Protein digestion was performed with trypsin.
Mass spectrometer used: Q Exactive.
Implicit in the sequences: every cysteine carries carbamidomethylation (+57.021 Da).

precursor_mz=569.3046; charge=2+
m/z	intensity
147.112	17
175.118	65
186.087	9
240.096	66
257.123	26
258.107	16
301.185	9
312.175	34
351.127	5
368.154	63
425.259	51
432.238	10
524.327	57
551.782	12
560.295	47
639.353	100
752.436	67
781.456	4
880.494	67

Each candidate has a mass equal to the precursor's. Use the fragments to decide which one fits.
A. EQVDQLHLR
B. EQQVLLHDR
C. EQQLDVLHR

The peptide is EQQLDVLHR (C). Matched b and y fragment ions: 4 for A, 4 for B and 8 for C.

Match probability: 0.99
Assigned peaks: 175.118 is y1 | 240.096 is b2-18 | 257.123 is internal QQ | 258.107 is b2 | 312.175 is y2 | 368.154 is b3-18 | 425.259 is y3 | 432.238 is y7-17^2 | 524.327 is y4 | 560.295 is prec-18^2 | 639.353 is y5 | 752.436 is y6 | 880.494 is y7